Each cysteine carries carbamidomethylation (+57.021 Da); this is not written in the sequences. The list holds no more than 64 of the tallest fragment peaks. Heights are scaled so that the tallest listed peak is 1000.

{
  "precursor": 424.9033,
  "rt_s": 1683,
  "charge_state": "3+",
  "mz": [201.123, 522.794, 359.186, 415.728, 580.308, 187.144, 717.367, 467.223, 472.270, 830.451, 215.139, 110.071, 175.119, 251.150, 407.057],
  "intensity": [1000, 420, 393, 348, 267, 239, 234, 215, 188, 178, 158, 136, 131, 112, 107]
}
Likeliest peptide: DLTLLHIYER [99%]
Mods: none; Formula: C58H93N15O17; Calculated mass: 1271.6874 Da; Precursor mass error: +0.5 ppm; Explained intensity: 97%; Bond coverage: 7 of 9; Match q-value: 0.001; Precursor neutral mass: 1271.688 Da
Fragment annotation: {"y1+": 175.12, "y3+": 467.22, "y4+": 580.31, "y5+": 717.37, "y5++": 359.19, "y6+": 830.45, "y6++": 415.73, "y7++": 472.27, "y8++": 522.79, "a2+": 201.12, "int LT-CO": 187.14, "int LT": 215.14, "int LH": 251.15, "H immonium": 110.07}

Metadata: Recorded for this sample: material: biological traces on historical clothing; extract: SDS-PAGE single band, trypsin digest. Protein cleavage by trypsin. Instrument = Orbitrap Astral.